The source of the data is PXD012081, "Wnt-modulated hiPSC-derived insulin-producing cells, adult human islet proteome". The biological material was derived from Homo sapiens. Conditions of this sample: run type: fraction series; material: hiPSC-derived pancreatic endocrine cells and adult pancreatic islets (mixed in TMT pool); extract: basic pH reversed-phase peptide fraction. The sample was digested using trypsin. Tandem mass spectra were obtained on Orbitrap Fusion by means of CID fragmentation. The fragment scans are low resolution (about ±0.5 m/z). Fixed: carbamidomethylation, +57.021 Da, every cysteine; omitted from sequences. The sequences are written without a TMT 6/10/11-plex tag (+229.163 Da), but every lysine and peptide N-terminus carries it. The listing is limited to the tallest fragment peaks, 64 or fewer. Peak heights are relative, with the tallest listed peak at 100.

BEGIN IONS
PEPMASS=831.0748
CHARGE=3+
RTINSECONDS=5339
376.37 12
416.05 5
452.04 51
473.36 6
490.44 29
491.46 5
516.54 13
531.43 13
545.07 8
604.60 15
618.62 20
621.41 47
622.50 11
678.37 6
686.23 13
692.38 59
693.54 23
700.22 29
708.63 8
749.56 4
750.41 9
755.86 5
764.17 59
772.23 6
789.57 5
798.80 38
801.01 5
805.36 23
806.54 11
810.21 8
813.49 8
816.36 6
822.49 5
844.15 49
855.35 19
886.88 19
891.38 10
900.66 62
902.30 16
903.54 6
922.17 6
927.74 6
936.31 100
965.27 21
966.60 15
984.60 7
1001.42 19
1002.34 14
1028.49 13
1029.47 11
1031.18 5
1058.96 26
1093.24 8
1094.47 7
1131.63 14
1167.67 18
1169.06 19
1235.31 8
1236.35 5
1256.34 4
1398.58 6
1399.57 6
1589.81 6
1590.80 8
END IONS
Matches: {"RGEQSDEGFYQCLAMNK": "99%"}
Monoisotopic mass: 2490.2037 Da; Cleavages seen: 12 of 16; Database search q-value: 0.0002; Protein: Protogenin (PRTG, Q2VWP7); Location: 102-118; Organism: Homo sapiens
Peak annotations: [(376.37, "y1"), (452.04, "b6^2"), (490.44, "y2"), (491.46, "y2 M+1"), (516.54, "b7^2"), (545.07, "b8^2"), (618.62, "b9^2"), (621.41, "y3"), (622.50, "y3 M+1"), (692.38, "y4"), (693.54, "y4 M+1"), (700.22, "b4"), (764.17, "b11^2"), (805.36, "y5"), (806.54, "y5 M+1"), (844.15, "b12^2"), (891.38, "b13-H2O^2"), (900.66, "b13^2"), (902.30, "b6"), (936.31, "b14^2"), (965.27, "y6"), (1001.42, "b15^2"), (1058.96, "b16^2"), (1235.31, "b9"), (1236.35, "b9 M+1"), (1256.34, "y8"), (1398.58, "b10"), (1399.57, "b10 M+1"), (1589.81, "y11"), (1590.80, "y11 M+1")]